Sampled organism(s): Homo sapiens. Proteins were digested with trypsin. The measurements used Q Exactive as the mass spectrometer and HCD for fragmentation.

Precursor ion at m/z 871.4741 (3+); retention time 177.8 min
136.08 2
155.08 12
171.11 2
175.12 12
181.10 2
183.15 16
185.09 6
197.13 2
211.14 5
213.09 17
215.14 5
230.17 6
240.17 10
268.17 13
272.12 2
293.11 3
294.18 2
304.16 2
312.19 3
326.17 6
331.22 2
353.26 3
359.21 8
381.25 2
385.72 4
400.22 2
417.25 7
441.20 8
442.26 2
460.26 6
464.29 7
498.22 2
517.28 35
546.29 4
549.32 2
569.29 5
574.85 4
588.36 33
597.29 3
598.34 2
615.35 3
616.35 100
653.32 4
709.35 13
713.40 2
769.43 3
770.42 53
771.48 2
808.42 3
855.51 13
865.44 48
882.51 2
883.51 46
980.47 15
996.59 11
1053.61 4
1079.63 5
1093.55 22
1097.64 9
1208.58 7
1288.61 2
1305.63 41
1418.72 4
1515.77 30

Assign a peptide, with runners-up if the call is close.
(tmt)-ETGVPGLLTPLPDLDGVYELER
Conf.: 99%

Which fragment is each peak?
mz,ion
136.08,immonium Y
155.08,internal PG
171.11,internal GL
175.12,y1
183.15,internal PL-CO
185.09,internal PD-CO
197.13,internal VP
211.14,internal PL
213.09,internal PD
215.14,internal LT
230.17,intact tag
268.17,internal PGL
272.12,internal DGV
293.11,internal YE
294.18,internal LTP-H2O
304.16,y2
312.19,internal LTP
326.17,internal LPD
331.22,a1
359.21,b1
381.25,internal PGLL
400.22,y3-NH3
417.25,y3
441.20,internal PDLD
460.26,b2
498.22,internal PDLDG
517.28,b3
546.29,y4
588.36,a4
597.29,internal PDLDGV
598.34,b4-H2O
616.35,b4
653.32,y11++
709.35,y5
713.40,b5
770.42,b6
808.42,y6
855.51,a7
865.44,y7
883.51,b7
980.47,y8
996.59,b8
1079.63,b9-H2O
1093.55,y9
1097.64,b9
1208.58,y10
1288.61,y11-NH3
1305.63,y11
1418.72,y12
1515.77,y13

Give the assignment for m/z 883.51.
m/z 883.51 represents b7, namely the first 7 residues (ETGVPGL), charge 1+.

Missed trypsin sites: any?
None.

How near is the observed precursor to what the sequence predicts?
Since the calculated m/z is 871.4722, the error works out to +2.2 ppm.

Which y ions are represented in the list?
y1, y2, y3, y4, y5, y6, y7, y8, y9, y10, y11, y12 and y13.